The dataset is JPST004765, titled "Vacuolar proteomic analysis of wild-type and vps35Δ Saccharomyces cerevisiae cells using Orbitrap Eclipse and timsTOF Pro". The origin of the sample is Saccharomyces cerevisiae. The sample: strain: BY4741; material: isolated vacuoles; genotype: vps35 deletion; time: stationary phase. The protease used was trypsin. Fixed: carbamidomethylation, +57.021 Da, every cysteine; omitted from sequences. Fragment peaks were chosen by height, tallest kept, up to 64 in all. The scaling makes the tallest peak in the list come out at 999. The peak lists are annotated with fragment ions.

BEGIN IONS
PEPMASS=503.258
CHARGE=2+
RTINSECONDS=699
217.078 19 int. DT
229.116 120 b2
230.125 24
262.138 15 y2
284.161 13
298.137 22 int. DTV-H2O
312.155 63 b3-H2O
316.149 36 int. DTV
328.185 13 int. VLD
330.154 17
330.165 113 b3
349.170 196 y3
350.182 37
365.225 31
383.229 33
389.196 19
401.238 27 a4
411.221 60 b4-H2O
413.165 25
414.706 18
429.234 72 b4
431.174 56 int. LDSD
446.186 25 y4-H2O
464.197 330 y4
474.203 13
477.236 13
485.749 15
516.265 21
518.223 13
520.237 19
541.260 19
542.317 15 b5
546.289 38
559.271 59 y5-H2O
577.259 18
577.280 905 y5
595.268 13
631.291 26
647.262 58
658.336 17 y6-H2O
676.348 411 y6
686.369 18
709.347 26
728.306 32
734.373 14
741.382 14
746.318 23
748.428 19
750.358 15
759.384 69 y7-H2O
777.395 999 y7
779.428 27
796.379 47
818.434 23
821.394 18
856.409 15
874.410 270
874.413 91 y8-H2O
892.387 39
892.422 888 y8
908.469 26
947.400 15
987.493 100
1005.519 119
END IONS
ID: IDTVLDSDK, 99%
Modified residues: none
Formula: C42H72N10O18
Calculated monoisotopic mass: 1004.5026 Da
Share of listed intensity explained: 78%
Cleavages seen: 7 of 8
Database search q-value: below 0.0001
Observed mass: 1004.501 Da
Stretches of unproven order: D8-K9